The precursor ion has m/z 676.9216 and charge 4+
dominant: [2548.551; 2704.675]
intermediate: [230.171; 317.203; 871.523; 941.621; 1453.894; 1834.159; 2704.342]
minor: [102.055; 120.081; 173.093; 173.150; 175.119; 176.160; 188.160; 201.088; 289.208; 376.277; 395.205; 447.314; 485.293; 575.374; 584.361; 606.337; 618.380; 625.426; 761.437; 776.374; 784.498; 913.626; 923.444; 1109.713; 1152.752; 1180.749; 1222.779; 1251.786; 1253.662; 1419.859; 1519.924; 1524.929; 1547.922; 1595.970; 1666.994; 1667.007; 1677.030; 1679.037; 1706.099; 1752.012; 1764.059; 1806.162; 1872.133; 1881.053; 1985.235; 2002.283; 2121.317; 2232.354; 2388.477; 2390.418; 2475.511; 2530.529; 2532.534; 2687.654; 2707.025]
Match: [TMT6plex]-SPAVK[TMT6plex]PAAAPK[TMT6plex]QPVGGGQK[TMT6plex]
Match probability: 99%
Modifications: a TMT 6/10/11-plex tag on the N-terminus, a TMT 6/10/11-plex tag on K5, a TMT 6/10/11-plex tag on K11 and a TMT 6/10/11-plex tag on K19
Share of listed intensity explained: 62%
Cleavages seen: 12 of 18
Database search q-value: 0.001
Protein match: Nucleolar and coiled-body phosphoprotein 1 (NOLC1, Q14978)
Location: 397-415
Species: Homo sapiens
Order not fixed by the main ion series: P2-A3, P10-K11, P13-G15, G16-Q18
Peaks accounted for: {"tag ion": 230.17, "a1": 289.21, "b1": 317.20, "y1": 376.28, "b3": 485.29, "b4": 584.36, "y4": 618.38, "int(PAVK[TMT6plex])": 625.43, "y7": 871.52, "a5": 913.63, "b5": 941.62, "b7": 1109.71, "a8": 1152.75, "b8": 1180.75, "b9": 1251.79, "y10": 1453.89, "y11": 1524.93, "y12": 1595.97, "y13": 1667.01, "b11": 1706.10, "y14": 1764.06, "a12": 1806.16, "b12": 1834.16, "y15": 2121.32, "y18": 2388.48, "parent": 2704.68}

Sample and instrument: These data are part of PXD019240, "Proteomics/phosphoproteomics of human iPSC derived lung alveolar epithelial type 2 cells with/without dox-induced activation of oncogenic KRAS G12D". The specimen is from Homo sapiens. Sample conditions: strain: iPSC line with NKX2-1 GFP and SFTPC tdTomato reporters; material: iPSC-derived alveolar epithelial type 2 cells; genotype: doxycycline-inducible KRAS G12D in AAVS1; extract: whole proteome; tmt mix: doxycycline vs vehicle. Proteins were subjected to digestion with trypsin. MS instrument: Q Exactive HF-X. These are deconvoluted peaks, so an ion of higher charge, the precursor included, can appear at its 1+ m/z.